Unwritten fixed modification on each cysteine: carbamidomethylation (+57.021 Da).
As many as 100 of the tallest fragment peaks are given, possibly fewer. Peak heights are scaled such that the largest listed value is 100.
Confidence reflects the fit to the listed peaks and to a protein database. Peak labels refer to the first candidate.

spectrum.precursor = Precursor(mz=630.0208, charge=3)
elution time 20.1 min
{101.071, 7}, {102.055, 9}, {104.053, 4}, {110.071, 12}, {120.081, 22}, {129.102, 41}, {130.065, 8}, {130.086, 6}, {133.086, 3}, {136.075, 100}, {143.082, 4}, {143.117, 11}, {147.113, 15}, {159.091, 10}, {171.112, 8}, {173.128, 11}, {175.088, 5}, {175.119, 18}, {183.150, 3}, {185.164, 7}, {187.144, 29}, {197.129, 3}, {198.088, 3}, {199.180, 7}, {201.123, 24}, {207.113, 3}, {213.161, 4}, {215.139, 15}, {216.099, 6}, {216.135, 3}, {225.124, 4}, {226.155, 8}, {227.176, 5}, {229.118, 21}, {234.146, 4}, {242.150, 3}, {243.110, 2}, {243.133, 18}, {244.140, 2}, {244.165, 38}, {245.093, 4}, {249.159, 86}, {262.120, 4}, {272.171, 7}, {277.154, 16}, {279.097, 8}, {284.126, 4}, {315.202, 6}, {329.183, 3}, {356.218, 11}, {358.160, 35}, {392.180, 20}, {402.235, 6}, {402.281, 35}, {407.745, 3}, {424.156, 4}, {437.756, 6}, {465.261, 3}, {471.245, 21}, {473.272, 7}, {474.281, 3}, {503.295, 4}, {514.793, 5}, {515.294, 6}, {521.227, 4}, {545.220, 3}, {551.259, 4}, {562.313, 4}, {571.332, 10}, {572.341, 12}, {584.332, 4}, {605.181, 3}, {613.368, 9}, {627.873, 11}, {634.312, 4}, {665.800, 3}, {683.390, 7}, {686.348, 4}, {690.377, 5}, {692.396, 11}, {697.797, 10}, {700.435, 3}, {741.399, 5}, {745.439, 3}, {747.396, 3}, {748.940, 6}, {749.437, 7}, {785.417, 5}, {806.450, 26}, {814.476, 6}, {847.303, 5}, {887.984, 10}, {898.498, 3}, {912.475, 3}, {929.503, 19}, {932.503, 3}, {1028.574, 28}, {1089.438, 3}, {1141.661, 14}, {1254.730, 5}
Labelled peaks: 147.11: y1; 244.17: y2; 315.20: y3; 402.24: y4; 473.27: y5; 572.34: y6; 700.44: y7; 814.48: y8; 407.75: y8^2; 929.50: y9; 465.26: y9^2; 1028.57: y10; 514.79: y10^2; 1141.66: y11; 571.33: y11^2; 1254.73: y12; 627.87: y12^2; 692.40: y13^2; 748.94: y14^2; 806.45: y15^2; 887.98: y16^2; 277.15: b2; 392.18: b3; 634.31: b5; 747.40: b6; 129.10: y1-18; 130.09: y1-17; 226.16: y2-18; 912.48: y9-17; 683.39: y13-18^2; 249.16: a2; 143.12: int(VA-28); 171.11: int(VA); 185.16: int(IV-28); 199.18: int(LI-28); 201.12: int(DL-28); 213.16: int(IV); 215.14: int(LE-28); 225.12: int(LE-18); 227.18: int(LI); 229.12: int(DL); 243.13: int(LE); 279.10: int(YD); 329.18: int(VASA); 356.22: int(LEL); 358.16: int(DLE); 471.25: int(DLEL); 521.23: int(YDLE); 102.06: E immonium; 136.08: Y immonium; 515.29: y10^2+i; 749.44: y14^2+i
Assignment: LYDLELIVN[Deamidated]NKVASAPK
Conf.: 98%
Molecular formula: C86H142N20O27 | Theoretical neutral mass: 1887.0353 Da | Mass error: +2.8 ppm | Share of listed intensity explained: 71% | Bonds covered: 16 of 16 | Protein: Bile acid-CoA:amino acid N-acyltransferase (BAAT, Q14032) | Species: Homo sapiens

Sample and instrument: Origin (species): Homo sapiens. Proteolysis was carried out with trypsin. Fragmentation type: HCD.